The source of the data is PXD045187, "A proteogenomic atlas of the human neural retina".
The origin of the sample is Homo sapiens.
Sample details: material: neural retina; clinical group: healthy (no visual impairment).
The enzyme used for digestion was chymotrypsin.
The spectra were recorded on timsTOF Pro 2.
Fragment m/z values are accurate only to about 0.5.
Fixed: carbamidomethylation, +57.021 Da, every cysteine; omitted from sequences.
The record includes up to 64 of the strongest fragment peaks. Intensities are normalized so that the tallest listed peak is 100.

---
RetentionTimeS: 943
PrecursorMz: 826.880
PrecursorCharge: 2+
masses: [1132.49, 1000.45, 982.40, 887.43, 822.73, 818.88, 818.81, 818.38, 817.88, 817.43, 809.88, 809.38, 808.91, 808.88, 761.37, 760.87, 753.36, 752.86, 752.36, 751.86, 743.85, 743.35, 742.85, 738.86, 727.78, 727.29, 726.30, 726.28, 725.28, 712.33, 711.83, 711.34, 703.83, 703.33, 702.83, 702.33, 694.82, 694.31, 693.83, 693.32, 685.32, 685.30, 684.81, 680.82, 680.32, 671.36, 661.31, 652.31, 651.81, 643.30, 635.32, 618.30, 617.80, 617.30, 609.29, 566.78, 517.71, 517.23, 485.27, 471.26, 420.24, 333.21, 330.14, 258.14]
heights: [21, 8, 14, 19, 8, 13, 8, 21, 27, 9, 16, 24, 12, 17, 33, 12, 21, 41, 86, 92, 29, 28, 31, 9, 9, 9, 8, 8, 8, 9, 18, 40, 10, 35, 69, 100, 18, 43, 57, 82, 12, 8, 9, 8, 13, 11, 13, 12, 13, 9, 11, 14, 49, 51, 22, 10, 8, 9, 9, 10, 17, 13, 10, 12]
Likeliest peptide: ENARLSSEMNTSTVN
Chance of being right: 99%
Mods: none
Molecular formula: C64H109N21O28S
Calculated mass: 1651.7472 Da
Explained intensity: 17%
Backbone bonds with an ion: 8 of 14
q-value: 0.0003
Species: Homo sapiens
Neutral mass: 1651.745 Da
Assigned peaks: y3 333.21; y4 420.24; y6 635.32; y9 982.40; b4 471.26; b6 671.36; b8 887.43; b10 1132.49; b13(2+) 711.34; b9-H2O 1000.45; a6 643.30; b11(2+) or y6-H2O 617.30; precursor-H2O(2+) 817.88